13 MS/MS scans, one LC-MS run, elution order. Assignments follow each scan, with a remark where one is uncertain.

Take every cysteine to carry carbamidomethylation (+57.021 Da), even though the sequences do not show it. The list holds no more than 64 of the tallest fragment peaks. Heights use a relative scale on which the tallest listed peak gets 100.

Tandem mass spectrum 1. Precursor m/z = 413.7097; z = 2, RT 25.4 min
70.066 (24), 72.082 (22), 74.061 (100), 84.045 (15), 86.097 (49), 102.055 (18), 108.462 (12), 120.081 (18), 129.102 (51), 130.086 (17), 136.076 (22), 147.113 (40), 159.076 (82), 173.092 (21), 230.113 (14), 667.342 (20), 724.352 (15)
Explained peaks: 147.113 y1 +K, 667.342 y7, 724.352 y8 +G, 159.076 b2 +TG, 230.113 b3 +A, 129.102 y1-H2O, 130.086 y1-NH3, 74.061 a1, 173.092 internal-AT, 120.081 immonium F
Best hit: TGATGFGSK selected as M+1
Estimated probability: 99%
Next best: n/a
PTMs: none
Cleavages seen: 4 of 8
Protein match: Cytosol aminopeptidase domain-containing protein (THAPSDRAFT_29314, B8C861)
Protein positions: 247-255

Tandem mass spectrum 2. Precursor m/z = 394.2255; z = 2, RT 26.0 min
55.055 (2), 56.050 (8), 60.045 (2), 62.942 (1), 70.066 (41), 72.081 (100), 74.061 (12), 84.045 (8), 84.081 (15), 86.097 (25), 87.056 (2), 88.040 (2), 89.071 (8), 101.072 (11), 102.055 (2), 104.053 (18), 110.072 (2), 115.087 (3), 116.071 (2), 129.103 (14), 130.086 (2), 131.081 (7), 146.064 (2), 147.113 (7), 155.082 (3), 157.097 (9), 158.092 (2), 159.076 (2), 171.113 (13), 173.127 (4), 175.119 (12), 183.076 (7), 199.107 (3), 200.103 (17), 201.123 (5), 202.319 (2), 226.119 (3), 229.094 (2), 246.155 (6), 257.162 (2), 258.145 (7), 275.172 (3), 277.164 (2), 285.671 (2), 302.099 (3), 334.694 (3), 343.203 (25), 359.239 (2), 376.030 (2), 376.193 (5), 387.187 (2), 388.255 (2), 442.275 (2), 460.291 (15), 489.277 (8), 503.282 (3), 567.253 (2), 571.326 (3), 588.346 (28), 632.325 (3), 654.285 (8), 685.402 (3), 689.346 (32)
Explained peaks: 175.119 y1 +R, 246.155 y2 +A, 359.239 y3 +I, 460.291 y4 +T, 588.346 y5 +Q, 685.402 y6 +P, 343.203 y6^2, 199.107 b2 +TP, 158.092 y1-NH3, 442.275 y4-H2O, 571.326 y5-NH3, 285.671 y5-H2O^2, 334.694 y6-NH3^2, 74.061 a1, 171.113 a2, 70.066 immonium P, 84.045 immonium Q-NH3, 86.097 immonium L/I, 101.072 immonium Q
Best hit: TPQTIAR selected as M+1
Estimated probability: 90%
Next best: n/a
PTMs: none
Cleavages seen: 6 of 6
Protein match: Clathrin heavy chain (CHC, B8C8U9)
Protein positions: 394-400

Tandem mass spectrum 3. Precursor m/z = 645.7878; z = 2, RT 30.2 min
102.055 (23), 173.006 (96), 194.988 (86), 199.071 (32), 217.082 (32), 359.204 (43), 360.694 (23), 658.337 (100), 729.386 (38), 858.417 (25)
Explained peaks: 658.337 y6, 729.386 y7 +A, 858.417 y8 +E, 217.082 b2 +ES, 199.071 b2-H2O, 102.055 a1
Best hit: ESSEEAP[+15.9949]AETPK
Estimated probability: 20%
Next best: ESSEEAPAETP[+15.9949]K [20%]

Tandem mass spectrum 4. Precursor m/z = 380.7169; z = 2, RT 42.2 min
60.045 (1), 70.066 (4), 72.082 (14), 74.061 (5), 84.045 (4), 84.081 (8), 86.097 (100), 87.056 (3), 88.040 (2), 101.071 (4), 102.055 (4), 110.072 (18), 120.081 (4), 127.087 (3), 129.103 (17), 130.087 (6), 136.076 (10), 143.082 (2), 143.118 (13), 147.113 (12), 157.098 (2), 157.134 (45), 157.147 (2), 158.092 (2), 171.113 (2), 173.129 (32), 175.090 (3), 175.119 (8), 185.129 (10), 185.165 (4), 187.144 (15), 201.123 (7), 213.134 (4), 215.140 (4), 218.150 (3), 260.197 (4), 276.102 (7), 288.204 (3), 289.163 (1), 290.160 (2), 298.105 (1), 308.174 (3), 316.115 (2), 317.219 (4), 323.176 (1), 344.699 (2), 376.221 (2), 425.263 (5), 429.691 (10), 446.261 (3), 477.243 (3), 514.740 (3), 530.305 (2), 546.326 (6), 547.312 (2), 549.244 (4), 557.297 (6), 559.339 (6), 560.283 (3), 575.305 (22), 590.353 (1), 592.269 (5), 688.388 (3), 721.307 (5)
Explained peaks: 147.113 y1 +K, 260.197 y2 +L, 317.219 y3 +G, 446.261 y4 +E, 575.305 y5 +E, 688.388 y6 +I, 344.699 y6^2, 185.129 b2 +AI, 129.103 y1-H2O, 130.087 y1-NH3, 557.297 y5-H2O, 157.134 a2, 143.118 internal-GL-CO, 171.113 internal-GL, 298.105 internal-EEG-H2O, 316.115 internal-EEG, 84.045 immonium E-H2O, 84.081 immonium K-NH3, 86.097 immonium L/I, 102.055 immonium E
Best hit: AIEEGLK selected as M+1
Estimated probability: 99%
Next best: n/a
PTMs: none
Cleavages seen: 6 of 6

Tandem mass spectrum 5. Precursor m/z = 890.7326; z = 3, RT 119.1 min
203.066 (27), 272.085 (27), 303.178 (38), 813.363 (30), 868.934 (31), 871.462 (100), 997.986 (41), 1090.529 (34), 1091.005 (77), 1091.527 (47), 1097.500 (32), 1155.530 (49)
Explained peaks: 303.178 y2 +QR, 871.462 y8, 868.934 y16^2, 1091.005 y20^2, 1155.530 y21^2 +E, 203.066 b2 +SD, 272.085 b3-H2O
Best hit: SDSAEGEEEFFAN[+0.9840]DAAKPAVVSDQR
Estimated probability: 80%
Next best: n/a

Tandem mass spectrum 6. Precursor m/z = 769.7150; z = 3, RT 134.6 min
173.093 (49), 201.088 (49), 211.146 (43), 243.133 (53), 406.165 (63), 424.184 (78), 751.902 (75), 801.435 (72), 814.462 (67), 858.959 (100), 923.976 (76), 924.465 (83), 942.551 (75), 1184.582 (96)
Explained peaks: 814.462 y8, 942.551 y9 +K, 751.902 y14^2, 801.435 y15^2 +V, 858.959 y16^2 +D, 924.465 y17^2 +M, 201.088 b2 +EA, 173.093 a2, 243.133 internal-Q[+0.9840]L
Best hit: EAGTTMDVCASQ[+0.9840]LKPAADILSK
Estimated probability: 75%
Next best: EAGTTMDVCASQLKPAADILSK selected as M+1 [5%]
Protein match: Triosephosphate isomerase (TPI2, B5YLS7)
Protein positions: 159-180

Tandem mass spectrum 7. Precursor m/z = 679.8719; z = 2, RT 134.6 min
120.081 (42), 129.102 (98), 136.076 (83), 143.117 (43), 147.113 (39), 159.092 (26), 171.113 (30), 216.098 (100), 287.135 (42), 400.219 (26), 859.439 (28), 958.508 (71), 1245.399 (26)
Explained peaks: 147.113 y1 +K, 216.098 b2 +NT, 287.135 b3 +A, 400.219 b4 +L, 129.102 y1-H2O, 143.117 internal-VA-CO, 171.113 internal-VA
Best hit: NTALVALQDAVDK selected as M+1
Estimated probability: 90%
Next best: n/a
PTMs: none
Cleavages seen: 4 of 12
Protein match: Uncharacterized protein (THAPSDRAFT_21043, B8BS77)
Protein positions: 487-499

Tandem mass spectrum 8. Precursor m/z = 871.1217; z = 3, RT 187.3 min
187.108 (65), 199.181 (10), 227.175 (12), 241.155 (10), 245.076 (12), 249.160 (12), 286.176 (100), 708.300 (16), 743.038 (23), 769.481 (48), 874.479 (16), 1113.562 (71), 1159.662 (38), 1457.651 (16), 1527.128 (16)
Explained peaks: 769.481 y7, 1113.562 y21^2, 187.108 b2 +SV, 286.176 b3 +V
Best hit: SVVVPGAMGEYEVTADHVPIVAELK selected as M+1
Estimated probability: 60%
Next best: n/a

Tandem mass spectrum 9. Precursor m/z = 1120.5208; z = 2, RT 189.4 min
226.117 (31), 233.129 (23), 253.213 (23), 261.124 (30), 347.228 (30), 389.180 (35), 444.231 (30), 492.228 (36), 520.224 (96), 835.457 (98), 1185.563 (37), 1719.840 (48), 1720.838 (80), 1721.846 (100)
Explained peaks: 347.228 y3 +TVK, 835.457 y7, 1719.840 y14, 261.124 b2 +YP, 389.180 b4 +GA, 520.224 b5 +M, 233.129 a2, 492.228 a5, 226.117 internal-PGA, 1720.838 y14 13C, 1721.846 y14 13C2
Best hit: YPGAMPYFFSQDPDYITVK selected as M+1
Estimated probability: 85%
Next best: n/a
PTMs: none
Cleavages seen: 5 of 18

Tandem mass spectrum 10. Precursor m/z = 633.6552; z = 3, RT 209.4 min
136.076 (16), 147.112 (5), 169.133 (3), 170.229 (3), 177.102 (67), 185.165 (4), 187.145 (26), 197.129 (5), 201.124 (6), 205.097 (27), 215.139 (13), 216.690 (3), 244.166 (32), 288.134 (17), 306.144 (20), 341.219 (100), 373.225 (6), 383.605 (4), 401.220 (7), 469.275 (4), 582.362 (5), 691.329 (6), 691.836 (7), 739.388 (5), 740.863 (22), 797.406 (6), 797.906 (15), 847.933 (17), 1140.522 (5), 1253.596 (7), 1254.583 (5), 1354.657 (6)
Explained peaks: 147.112 y1 +K, 244.166 y2 +P, 341.219 y3 +P, 469.275 y4 +Q, 582.362 y5 +I, 691.329 y11^2, 740.863 y12^2 +V, 797.406 y13^2 +L, 847.933 y14^2 +T, 205.097 b2 +GF, 306.144 b3 +T, 288.134 b3-H2O, 401.220 b4-H2O, 177.102 a2, 187.145 internal-TL-CO, 197.129 internal-TL-H2O, 215.139 internal-TL, 691.836 y11^2 13C
Best hit: GFTLVECLNNFIQPPK, carrying a sodium ion in place of a proton (+21.982 Da) at an undetermined site
Estimated probability: 90%
Next best: n/a
Protein match: Translation elongation factor alpha (THAPSDRAFT_41829, B8C995)
Protein positions: 231-246

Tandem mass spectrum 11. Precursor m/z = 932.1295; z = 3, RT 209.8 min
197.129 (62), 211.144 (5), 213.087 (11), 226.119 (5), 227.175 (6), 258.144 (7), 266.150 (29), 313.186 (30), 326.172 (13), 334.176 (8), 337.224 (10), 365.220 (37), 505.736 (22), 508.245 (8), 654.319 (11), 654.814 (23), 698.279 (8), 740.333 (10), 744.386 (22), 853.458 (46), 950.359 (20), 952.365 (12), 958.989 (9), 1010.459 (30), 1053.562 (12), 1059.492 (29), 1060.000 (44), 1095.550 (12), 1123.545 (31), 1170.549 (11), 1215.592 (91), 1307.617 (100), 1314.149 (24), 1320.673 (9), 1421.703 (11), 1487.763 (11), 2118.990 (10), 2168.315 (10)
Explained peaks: 508.245 y4, 740.333 y6 +TM, 1095.550 y9 +LLE, 1307.617 y11 +PD, 654.319 y11^2, 1059.492 y18^2, 1123.545 y19^2 +K, 1215.592 y21^2 +PS, 266.150 b3 +PAP, 365.220 b4 +V, 1487.763 b14, 744.386 b14^2, 258.144 y2-H2O, 337.224 a4, 197.129 internal-PV, 211.144 internal-IP, 213.087 internal-PD, 226.119 internal-PQ, 227.175 internal-LL, 313.186 internal-PSK, 326.172 internal-DIP, 698.279 internal-PPQMED, 1060.000 y18^2 13C
Best hit: PAPVPSKPPQMEDIPDLLETMMTEK
Estimated probability: 90%
Next best: n/a
PTMs: none
Mass error: +1.0 ppm
Cleavages seen: 8 of 24
Protein match: Uncharacterized protein (THAPSDRAFT_21916, B8BYQ5)
Protein positions: 40-64

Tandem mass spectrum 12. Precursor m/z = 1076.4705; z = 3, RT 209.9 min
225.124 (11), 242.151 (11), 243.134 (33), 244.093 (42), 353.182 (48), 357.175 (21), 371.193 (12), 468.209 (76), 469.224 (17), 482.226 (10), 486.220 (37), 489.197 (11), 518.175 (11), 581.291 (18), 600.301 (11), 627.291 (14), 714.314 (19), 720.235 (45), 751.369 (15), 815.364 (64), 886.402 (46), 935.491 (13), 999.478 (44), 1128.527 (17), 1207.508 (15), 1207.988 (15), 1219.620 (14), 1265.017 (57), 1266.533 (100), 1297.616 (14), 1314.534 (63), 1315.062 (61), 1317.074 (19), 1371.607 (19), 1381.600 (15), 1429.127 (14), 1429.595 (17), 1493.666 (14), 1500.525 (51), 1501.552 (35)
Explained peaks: 482.226 y4, 1207.508 y20^2, 1265.017 y21^2 +D, 243.134 b2 +EL, 371.193 b3 +Q, 486.220 b4 +D, 225.124 b2-H2O, 353.182 b3-H2O, 468.209 b4-H2O, 581.291 b5-H2O, 242.151 internal-LQ, 244.093 internal-QD, 357.175 internal-LQD
Best hit: ELQDIVDETLDWMEENPEADKEDYDGK selected as M+1
Estimated probability: 90%
Next best: n/a
PTMs: none
Cleavages seen: 6 of 26
Protein match: Heat shock protein/chaperone (hsp70_4, B8BWB9)
Protein positions: 582-608

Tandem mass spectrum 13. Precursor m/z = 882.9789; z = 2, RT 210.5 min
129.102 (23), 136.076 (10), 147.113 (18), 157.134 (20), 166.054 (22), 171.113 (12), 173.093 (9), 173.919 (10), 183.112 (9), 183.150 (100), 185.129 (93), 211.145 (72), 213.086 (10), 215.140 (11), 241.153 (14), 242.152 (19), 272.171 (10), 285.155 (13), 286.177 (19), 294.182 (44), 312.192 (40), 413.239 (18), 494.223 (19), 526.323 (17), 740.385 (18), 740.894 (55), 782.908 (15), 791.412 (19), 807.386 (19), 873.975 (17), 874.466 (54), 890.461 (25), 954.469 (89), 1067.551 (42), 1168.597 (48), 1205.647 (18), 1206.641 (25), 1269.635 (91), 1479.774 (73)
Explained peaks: 147.113 y1 +K, 494.223 y4 +M[+15.9949]AE, 807.386 y7 +EAI, 954.469 y8 +F, 1067.551 y9 +L, 1168.597 y10 +T, 1269.635 y11 +T, 1479.774 y13 +PI, 740.385 y13^2, 185.129 b2 +IA, 286.177 b3 +T, 129.102 y1-H2O, 890.461 y8-CH4SO, 1205.647 y11-CH4SO, 157.134 a2, 873.975 precursor-H2O^2, 874.466 precursor-NH3^2, 173.093 internal-AT, 183.150 internal-PI-CO, 211.145 internal-PI, 215.140 internal-IT, 294.182 internal-TPI-H2O, 312.192 internal-TPI, 413.239 internal-TPIT, 526.323 internal-PITTL, 1206.641 y11-CH4SO 13C
Best hit: IATPITTLFEAIM[+15.9949]AEK
Estimated probability: 99%
Next best: n/a
PTMs: oxidation on M13
Mass error: +3.0 ppm
Cleavages seen: 9 of 15
Protein match: Translation factor tu domain 2 (THAPSDRAFT_269148, B8C469)
Protein positions: 269-284

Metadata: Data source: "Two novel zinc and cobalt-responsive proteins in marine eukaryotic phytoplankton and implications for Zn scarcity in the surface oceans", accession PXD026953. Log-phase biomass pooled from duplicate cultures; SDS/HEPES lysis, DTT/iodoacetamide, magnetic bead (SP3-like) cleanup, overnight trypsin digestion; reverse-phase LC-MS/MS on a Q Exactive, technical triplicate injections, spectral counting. Sample conditions: organism: Thalassiosira pseudonana; strain: CCMP1335; material: whole cells; treatment: zinc added (no cobalt); time: log phase; medium: EDTA-buffered trace metal seawater medium. Protease used: trypsin. The instrument in this experiment was Q Exactive.